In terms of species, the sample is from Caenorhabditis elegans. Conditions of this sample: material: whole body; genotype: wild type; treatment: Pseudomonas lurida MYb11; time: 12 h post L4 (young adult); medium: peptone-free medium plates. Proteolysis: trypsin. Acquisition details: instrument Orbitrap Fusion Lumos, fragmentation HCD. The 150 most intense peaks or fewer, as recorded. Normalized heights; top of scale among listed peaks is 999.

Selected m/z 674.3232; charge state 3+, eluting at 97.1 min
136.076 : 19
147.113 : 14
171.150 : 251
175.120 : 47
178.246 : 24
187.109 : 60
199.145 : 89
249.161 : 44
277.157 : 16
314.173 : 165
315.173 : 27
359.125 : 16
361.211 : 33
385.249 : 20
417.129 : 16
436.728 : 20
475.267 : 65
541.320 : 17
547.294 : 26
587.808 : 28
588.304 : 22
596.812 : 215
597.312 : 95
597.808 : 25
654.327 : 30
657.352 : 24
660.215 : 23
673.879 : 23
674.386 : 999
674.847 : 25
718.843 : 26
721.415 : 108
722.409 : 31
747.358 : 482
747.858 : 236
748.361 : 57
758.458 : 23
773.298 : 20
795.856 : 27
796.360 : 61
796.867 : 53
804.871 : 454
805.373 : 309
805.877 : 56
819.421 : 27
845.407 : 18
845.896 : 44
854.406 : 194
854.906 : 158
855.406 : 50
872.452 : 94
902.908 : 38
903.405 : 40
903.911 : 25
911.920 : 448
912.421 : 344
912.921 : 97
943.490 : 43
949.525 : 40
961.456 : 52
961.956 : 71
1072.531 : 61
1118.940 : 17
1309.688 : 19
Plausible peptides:
1. VVDVN(deam)GEDQDIDYLNRR (very high, 99%)
Chemical formula: C84H133N25O33; Calculated monoisotopic mass: 2019.9498 Da; Intensity explained: 74%; Bonds covered: 11 of 16; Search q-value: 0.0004; Measured neutral mass: 2019.948 Da; Stretches of unproven order: Q9-D10, I11-D12, Y13-R16
Assignments: immonium Y at 136.08 | a2 at 171.15 | y1 at 175.12 | b2 at 199.15 | int(YL-CO) at 249.16 | int(YL) at 277.16 | b3 at 314.17 | b3 iso1 at 315.17 | int(DQD) at 359.13 | y5(2+) at 361.21 | int(N(deam)GED) at 417.13 | y7(2+) at 475.27 | y4-NH3 at 541.32 | y9-H2O(2+) at 587.81 | y9(2+) at 596.81 | y9(2+) iso1 at 597.31 | y9(2+) iso2 at 597.81 | y10(2+) at 654.33 | y11(2+) at 718.84 | y5 at 721.42 | y12(2+) at 747.36 | y12(2+) iso1 at 747.86 | y12(2+) iso2 at 748.36 | y13-NH3(2+) at 796.36 | y13-NH3(2+) iso1 at 796.87 | y13(2+) at 804.87 | y13(2+) iso1 at 805.37 | y13(2+) iso2 at 805.88 | y6-NH3 at 819.42 | y14-H2O(2+) at 845.41 | y14-NH3(2+) at 845.90 | y14(2+) at 854.41 | y14(2+) iso1 at 854.91 | y14(2+) iso2 at 855.41 | y15-H2O(2+) at 902.91 | y15-H2O(2+) iso1 at 903.41 | y15-H2O(2+) iso2 at 903.91 | y15(2+) at 911.92 | y15(2+) iso1 at 912.42 | y15(2+) iso2 at 912.92 | y7 at 949.53 | y16(2+) at 961.46 | y16(2+) iso1 at 961.96